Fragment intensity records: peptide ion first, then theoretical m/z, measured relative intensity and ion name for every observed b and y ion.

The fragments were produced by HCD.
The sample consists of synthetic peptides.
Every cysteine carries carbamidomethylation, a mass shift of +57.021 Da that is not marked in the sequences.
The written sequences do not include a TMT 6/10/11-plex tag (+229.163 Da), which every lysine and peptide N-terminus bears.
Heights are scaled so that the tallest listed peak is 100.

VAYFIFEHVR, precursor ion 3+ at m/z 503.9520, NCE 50
[
175.119[28.0] <y1>
206.127[4.0] <y3²⁺>
274.187[10.0] <y2>
329.239[50.0] <b1>
400.276[100.0] <b2>
411.246[15.0] <y3>
540.289[8.0] <y4>
563.339[51.0] <b3>
687.357[12.0] <y5>
710.407[9.0] <b4>
800.441[2.0] <y6>
]

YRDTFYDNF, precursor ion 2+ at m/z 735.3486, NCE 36
[
166.086[4.0] <y1>
280.129[3.0] <y2>
383.208[4.0] <b4²⁺>
393.234[2.0] <b1>
456.742[5.0] <b5²⁺>
538.274[8.0] <b6²⁺>
549.335[2.0] <b2>
595.788[100.0] <b7²⁺>
652.809[22.0] <b8²⁺>
664.362[9.0] <b3>
765.409[2.0] <b4>
912.478[6.0] <b5>
1075.541[5.0] <b6>
1077.464[2.0] <y8>
1190.568[18.0] <b7>
1304.611[4.0] <b8>
]

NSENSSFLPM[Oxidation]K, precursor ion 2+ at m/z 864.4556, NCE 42
[
344.213[82.1] <b1>
376.276[100.0] <y1>
431.245[41.1] <b2>
560.288[58.9] <b3>
620.364[12.5] <y3>
674.331[44.7] <b4>
761.363[41.1] <b5>
848.395[73.2] <b6>
995.463[42.8] <b7>
1108.547[17.9] <b8>
]

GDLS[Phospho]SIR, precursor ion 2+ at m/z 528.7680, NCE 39
[
175.119[100.0] <y1>
287.192[10.0] <b1>
288.203[8.0] <y2>
375.235[12.0] <y3>
402.219[72.0] <b2>
515.303[12.0] <b3>
]

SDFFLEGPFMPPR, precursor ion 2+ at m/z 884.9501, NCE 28
[
175.119[6.0] <y1>
272.172[4.0] <y2>
317.202[15.0] <b1>
369.224[43.0] <y3>
432.229[88.0] <b2>
500.265[9.0] <y4>
579.298[21.0] <b3>
726.366[29.0] <b4>
744.386[8.0] <y6>
801.408[100.0] <y7>
839.450[32.0] <b5>
930.450[20.0] <y8>
968.493[81.0] <b6>
1025.514[20.0] <b7>
1043.534[15.0] <y9>
1190.603[12.0] <y10>
1269.635[14.0] <b9>
1337.671[34.0] <y11>
1400.676[26.0] <b10>
1452.698[9.0] <y12>
]

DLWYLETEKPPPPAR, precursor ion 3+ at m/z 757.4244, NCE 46
[
175.119[36.0] <y1>
246.156[2.0] <y2>
269.161[1.0] <y5²⁺>
343.209[10.0] <y3>
345.197[100.0] <b1>
440.262[24.0] <y4>
458.281[60.0] <b2>
496.316[3.0] <y7²⁺>
537.314[28.0] <y5>
611.361[2.0] <y9²⁺>
634.367[44.0] <y6>
644.361[52.0] <b3>
807.424[35.0] <b4>
818.953[4.0] <b9²⁺>
920.508[11.0] <b5>
991.625[3.0] <y7>
1049.551[8.0] <b6>
1120.668[1.0] <y8>
1150.598[3.0] <b7>
1221.715[3.0] <y9>
1279.641[2.0] <b8>
1350.758[2.0] <y10>
1463.842[2.0] <y11>
]

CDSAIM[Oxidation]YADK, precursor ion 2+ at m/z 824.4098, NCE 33
[
376.276[100.0] <y1>
390.201[18.0] <b1>
491.303[19.0] <y2>
505.228[51.0] <b2>
562.340[15.0] <y3>
592.260[16.0] <b3>
663.297[36.0] <b4>
725.403[17.0] <y4>
776.381[40.0] <b5>
872.439[7.0] <y5>
923.416[5.0] <b6>
985.523[3.0] <y6>
1086.480[4.0] <b7>
1143.592[4.0] <y8>
1272.544[7.0] <b9>
]

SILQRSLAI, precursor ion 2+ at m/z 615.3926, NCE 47
[
132.102[17.0] <y1>
203.139[17.0] <y2>
317.202[59.0] <b1>
414.269[22.0] <b5²⁺>
430.286[100.0] <b2>
457.295[3.0] <y8²⁺>
457.785[8.0] <b6²⁺>
514.327[3.0] <b7²⁺>
543.370[72.0] <b3>
549.845[3.0] <b8²⁺>
559.356[19.0] <y5>
671.429[22.0] <b4>
687.415[7.0] <y6>
800.499[8.0] <y7>
827.530[1.0] <b5>
913.583[5.0] <y8>
914.562[3.0] <b6>
]

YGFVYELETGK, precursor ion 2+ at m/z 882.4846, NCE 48
[
376.276[20.0] <y1>
393.234[63.0] <b1>
433.297[23.0] <y2>
450.255[100.0] <b2>
534.345[17.0] <y3>
597.323[70.0] <b3>
663.387[6.0] <y4>
696.392[28.0] <b4>
776.472[3.0] <y5>
859.455[8.0] <b5>
905.514[1.0] <y6>
988.498[6.0] <b6>
]

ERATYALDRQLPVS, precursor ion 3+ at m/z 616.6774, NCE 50
[
106.050[11.0] <y1>
205.118[8.0] <y2>
258.161[42.0] <b2²⁺>
293.679[5.0] <b3²⁺>
302.171[17.0] <y3>
344.203[11.0] <b4²⁺>
359.213[30.0] <b1>
425.735[20.0] <b5²⁺>
461.253[58.0] <b6²⁺>
515.314[9.0] <b2>
517.795[26.0] <b7²⁺>
575.309[100.0] <b8²⁺>
586.351[2.0] <b3>
631.841[10.0] <y11²⁺>
653.359[36.0] <b9²⁺>
687.399[5.0] <b4>
699.415[8.0] <y6>
717.389[4.0] <b10²⁺>
822.457[5.0] <b12²⁺>
850.462[7.0] <b5>
921.499[12.0] <b6>
998.563[2.0] <y9>
1034.583[4.0] <b7>
1149.610[17.0] <b8>
]

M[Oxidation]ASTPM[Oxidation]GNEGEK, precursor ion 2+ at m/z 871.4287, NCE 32
[
376.276[84.2] <y1>
377.206[60.0] <b1>
448.243[34.7] <b2>
505.318[15.8] <y2>
535.275[36.8] <b3>
553.771[16.8] <y8²⁺>
562.340[73.7] <y3>
636.322[100.0] <b4>
691.382[18.9] <y4>
805.425[8.4] <y5>
1106.535[94.7] <y8>
1207.583[18.9] <y9>
1294.615[13.7] <y10>
1365.652[21.1] <y11>
]

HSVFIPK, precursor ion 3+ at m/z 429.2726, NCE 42
[
184.118[6.0] <b1²⁺>
227.634[14.0] <b2²⁺>
237.168[25.0] <y2²⁺>
277.168[4.0] <b3²⁺>
367.229[36.0] <b1>
376.276[60.0] <y1>
454.261[65.0] <b2>
473.328[100.0] <y2>
553.330[39.0] <b3>
586.413[1.0] <y3>
700.398[12.0] <b4>
]

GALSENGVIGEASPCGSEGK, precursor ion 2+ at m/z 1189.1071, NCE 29
[
358.229[17.0] <b2>
376.276[35.0] <y1>
433.297[35.0] <y2>
471.313[25.0] <b3>
558.345[18.0] <b4>
562.340[8.0] <y3>
649.372[6.0] <y4>
687.387[30.0] <b5>
706.393[19.0] <y5>
801.430[17.0] <b6>
858.452[22.0] <b7>
866.424[4.0] <y6>
957.520[54.0] <b8>
963.477[100.0] <y7>
1050.509[51.0] <y8>
1070.604[66.0] <b9>
1121.546[39.0] <y9>
1127.626[19.0] <b10>
1250.588[15.0] <y10>
1256.668[29.0] <b11>
1307.610[73.0] <y11>
1327.706[36.0] <b12>
1414.738[40.0] <b13>
1420.694[47.0] <y12>
1519.762[7.0] <y13>
1576.784[14.0] <y14>
1690.827[12.0] <y15>
1906.901[10.0] <y17>
]